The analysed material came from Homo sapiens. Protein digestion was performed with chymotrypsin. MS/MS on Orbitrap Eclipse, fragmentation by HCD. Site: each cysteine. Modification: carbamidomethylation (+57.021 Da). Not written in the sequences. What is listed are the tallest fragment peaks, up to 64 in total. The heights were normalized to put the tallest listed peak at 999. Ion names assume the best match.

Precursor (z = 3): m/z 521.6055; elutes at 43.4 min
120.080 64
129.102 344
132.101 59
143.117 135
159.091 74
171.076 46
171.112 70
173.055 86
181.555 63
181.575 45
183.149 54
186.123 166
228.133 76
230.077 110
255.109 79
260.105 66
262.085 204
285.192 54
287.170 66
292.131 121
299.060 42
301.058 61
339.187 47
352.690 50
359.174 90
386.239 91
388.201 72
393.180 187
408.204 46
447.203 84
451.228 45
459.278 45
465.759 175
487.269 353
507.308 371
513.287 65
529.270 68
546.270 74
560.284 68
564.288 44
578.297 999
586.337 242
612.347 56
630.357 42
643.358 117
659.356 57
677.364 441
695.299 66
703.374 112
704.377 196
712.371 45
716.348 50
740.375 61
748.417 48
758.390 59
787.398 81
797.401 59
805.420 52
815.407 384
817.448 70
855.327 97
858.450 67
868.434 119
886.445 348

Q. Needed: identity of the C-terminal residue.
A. Residue: leucine or isoleucine (L/I).

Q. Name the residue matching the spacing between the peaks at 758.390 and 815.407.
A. Spacing 57.017 -> glycine (G), residue mass 57.021.

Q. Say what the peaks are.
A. 132.101: y1 +L, 292.131: y2 +C, 393.180: y3 +T, 578.297: y5 +GK, 677.364: y6 +V, 339.187: y6^2, 805.420: y8 +GA, 388.201: b3 +KCV, 487.269: b4 +V, 586.337: b5 +V, 643.358: b6 +G, 758.390: b7 +D, 815.407: b8 +G, 408.204: b8^2, 886.445: b9 +A, 560.284: y5-H2O, 659.356: y6-H2O, 740.375: b7-H2O, 797.401: b8-H2O, 868.434: b9-H2O, 459.278: a4, 858.450: a9, 143.117: internal AV-CO, 171.112: internal AV, 173.055: internal GD, 186.123: internal GK, 228.133: internal GAV, 230.077: internal GDG, 260.105: internal CV, 262.085: internal TC, 285.192: internal VGK, 287.170: internal GKT, 359.174: internal CVV, 386.239: internal VGKT, 447.203: internal GKTC

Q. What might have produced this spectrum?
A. KCVVVGDGAVGKTCL
Reliability: high
Lower-ranked matches: -